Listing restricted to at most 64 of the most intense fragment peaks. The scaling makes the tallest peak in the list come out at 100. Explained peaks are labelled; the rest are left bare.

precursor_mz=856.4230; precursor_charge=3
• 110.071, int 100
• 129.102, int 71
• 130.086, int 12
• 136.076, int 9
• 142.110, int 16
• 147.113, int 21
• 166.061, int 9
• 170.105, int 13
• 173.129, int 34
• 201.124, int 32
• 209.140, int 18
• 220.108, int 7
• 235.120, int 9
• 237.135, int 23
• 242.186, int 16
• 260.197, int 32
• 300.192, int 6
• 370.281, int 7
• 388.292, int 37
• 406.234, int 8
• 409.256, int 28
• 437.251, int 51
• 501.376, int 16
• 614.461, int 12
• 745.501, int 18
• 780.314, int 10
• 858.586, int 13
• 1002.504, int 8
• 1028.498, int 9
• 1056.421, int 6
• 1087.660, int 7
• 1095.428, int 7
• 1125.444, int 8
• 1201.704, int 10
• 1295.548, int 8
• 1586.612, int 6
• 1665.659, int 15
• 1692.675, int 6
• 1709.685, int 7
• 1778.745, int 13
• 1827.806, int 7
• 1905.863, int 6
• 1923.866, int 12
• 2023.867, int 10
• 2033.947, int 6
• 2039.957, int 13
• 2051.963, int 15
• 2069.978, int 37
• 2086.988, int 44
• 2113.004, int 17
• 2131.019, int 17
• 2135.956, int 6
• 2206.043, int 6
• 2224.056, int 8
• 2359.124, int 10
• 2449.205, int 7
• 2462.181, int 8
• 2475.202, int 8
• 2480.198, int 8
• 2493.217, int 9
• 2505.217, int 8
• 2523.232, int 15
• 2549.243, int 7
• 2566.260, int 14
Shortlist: no confident match
Observed mass: 2566.247 Da

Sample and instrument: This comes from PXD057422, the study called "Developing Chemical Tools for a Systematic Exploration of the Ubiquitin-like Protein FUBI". Sample organism: Homo sapiens. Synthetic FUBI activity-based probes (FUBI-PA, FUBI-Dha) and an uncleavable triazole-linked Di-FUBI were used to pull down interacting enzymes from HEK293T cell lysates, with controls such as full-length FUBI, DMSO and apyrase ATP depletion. The sample: strain: HEK293T; material: cell lysate pulldown; extract: neutravidin affinity pulldown. The enzyme used for digestion was trypsin. The peptides were measured on Orbitrap Exploris 480. Where isotope peaks gave a fragment's charge, it was converted to its singly charged m/z.